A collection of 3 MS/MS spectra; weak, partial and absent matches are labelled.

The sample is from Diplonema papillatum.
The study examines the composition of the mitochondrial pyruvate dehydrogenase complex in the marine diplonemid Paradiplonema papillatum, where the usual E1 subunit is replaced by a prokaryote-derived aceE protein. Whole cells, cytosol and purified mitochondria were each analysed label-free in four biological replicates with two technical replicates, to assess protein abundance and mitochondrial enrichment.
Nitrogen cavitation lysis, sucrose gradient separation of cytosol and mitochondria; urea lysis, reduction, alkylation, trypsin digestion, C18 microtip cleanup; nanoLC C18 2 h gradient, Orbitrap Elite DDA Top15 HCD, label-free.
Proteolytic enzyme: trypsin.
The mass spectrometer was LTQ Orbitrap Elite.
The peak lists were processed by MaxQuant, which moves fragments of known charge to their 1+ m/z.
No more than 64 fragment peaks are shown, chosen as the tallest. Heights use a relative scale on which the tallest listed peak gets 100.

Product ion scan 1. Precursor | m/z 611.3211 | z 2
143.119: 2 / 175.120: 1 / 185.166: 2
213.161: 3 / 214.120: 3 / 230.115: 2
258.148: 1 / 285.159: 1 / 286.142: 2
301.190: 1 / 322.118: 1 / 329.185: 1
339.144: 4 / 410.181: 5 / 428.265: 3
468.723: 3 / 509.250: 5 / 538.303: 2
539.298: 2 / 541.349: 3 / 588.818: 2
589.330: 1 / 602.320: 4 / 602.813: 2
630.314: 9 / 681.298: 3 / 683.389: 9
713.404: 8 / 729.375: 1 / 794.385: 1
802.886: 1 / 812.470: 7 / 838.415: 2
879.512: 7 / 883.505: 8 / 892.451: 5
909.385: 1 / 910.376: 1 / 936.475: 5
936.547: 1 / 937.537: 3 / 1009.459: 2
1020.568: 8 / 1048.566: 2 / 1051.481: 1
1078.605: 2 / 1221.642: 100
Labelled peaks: y1 at 175.12, GDI internal at 286.14, b3 at 339.14, b4 at 410.18, y4 at 428.27, b5 at 509.25, y11(2+) at 539.30, y5 at 541.35, precursor-18(2+) at 602.32, precursor-17(2+) at 602.81, b7 at 681.30, y7 at 713.40, b8 at 794.39, y8 at 812.47, y9 at 883.51, y10 at 1020.57, precursor at 1221.64
Likeliest peptide: (cam)-SGHAVGDIPGVR
Reliability: good, 85%
Source protein: Ribosomal protein S23a (rps23a, E2CWI8)

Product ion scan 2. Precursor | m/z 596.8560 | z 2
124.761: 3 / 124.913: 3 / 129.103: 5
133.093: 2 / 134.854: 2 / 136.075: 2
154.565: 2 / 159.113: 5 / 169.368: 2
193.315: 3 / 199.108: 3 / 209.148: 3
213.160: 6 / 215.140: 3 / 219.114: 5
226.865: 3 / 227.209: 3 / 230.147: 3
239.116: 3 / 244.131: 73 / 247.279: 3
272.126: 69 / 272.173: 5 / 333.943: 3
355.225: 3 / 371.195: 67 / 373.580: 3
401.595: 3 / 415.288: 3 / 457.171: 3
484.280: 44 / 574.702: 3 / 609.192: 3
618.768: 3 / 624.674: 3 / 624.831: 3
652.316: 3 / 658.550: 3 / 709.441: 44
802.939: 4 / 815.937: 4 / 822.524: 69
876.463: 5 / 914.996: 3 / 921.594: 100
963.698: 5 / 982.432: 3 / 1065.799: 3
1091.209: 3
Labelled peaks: VI internal at 213.16, a2 at 244.13, b2 at 272.13, y2 at 272.17, y7(2+) at 355.23, b3 at 371.20, b4 at 484.28, y7 at 709.44, y8 at 822.52, y9 at 921.59
Likeliest peptide: (cam)-DVVIIPAGVPR
Reliability: speculative, 35%

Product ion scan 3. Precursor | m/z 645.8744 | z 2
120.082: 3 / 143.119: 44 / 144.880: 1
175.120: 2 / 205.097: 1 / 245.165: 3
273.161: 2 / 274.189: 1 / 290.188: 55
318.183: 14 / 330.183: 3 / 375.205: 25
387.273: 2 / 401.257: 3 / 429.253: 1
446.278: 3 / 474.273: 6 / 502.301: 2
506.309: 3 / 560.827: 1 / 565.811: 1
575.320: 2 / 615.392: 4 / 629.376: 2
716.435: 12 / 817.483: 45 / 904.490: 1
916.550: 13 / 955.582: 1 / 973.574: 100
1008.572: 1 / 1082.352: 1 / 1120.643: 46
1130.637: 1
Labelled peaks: Imm-F at 120.08, a1 at 143.12, y1 at 175.12, FG internal at 205.10, y2 at 274.19, a2 at 290.19, b2 at 318.18, b3 at 375.21, y3 at 387.27, a4 at 446.28, b4 at 474.27, y4 at 502.30, y10(2+) at 560.83, b5 at 575.32, y5 at 615.39, y6 at 716.44, y7 at 817.48, b8 at 904.49, y8 at 916.55, y9 at 973.57, y10 at 1120.64
Likeliest peptide: (cam)-LFGVTTLDLVR
Reliability: good, 85%
Source protein: Malate dehydrogenase (A0A0B6VM41)